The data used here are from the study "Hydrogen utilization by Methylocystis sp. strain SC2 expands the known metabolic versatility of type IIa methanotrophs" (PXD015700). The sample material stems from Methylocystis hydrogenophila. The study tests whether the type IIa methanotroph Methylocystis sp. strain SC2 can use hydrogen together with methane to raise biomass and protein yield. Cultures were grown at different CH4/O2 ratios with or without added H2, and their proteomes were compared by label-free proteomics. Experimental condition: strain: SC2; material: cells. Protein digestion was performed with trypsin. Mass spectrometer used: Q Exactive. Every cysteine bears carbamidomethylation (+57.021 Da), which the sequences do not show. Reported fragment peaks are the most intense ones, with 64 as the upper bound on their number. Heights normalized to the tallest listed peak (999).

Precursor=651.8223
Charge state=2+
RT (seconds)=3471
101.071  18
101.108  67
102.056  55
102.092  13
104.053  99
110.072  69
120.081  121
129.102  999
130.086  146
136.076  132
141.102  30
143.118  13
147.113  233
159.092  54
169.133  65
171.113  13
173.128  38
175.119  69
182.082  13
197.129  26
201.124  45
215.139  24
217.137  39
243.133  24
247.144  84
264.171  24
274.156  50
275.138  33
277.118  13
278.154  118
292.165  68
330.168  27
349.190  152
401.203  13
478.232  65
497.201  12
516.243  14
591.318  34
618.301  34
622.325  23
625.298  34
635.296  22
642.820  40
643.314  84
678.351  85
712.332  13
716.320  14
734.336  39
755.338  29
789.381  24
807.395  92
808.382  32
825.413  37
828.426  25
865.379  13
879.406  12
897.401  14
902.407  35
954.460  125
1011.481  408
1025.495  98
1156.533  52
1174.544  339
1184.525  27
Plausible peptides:
1) KYGFESLEAMK (confident, 99%)
Formula: C59H91N13O18S; Precursor error: -1.9 ppm; Intensity explained: 83%; Bond coverage: 10 of 10; Protein: Trigger factor (tig, A0A3G8M2I2); Measured neutral mass: 1301.630 Da; Stretches of unproven order: none
Labelled peaks: 101.108 -> a1, 102.056 -> E immonium, 104.053 -> M immonium, 120.081 -> F immonium, 129.102 -> y1-18, 130.086 -> y1-17, 136.076 -> Y immonium, 147.113 -> y1, 173.128 -> internal SL-28, 201.124 -> internal SL, 215.139 -> internal LE-28, 243.133 -> internal LE, 264.171 -> a2, 274.156 -> b2-18, 275.138 -> b2-17, 277.118 -> internal FE, 278.154 -> y2, 292.165 -> b2, 330.168 -> internal ESL, 349.190 -> b3, 401.203 -> internal SLEA, 478.232 -> y4, 497.201 -> internal YGFE, 591.318 -> y5, 625.298 -> b5, 642.820 -> precursor-18^2, 643.314 -> precursor-17^2, 678.351 -> y6, 712.332 -> b6, 789.381 -> y7-18, 807.395 -> y7, 808.382 -> b7-17, 825.413 -> b7, 954.460 -> b8, 1011.481 -> y9, 1025.495 -> b9, 1156.533 -> b10, 1174.544 -> y10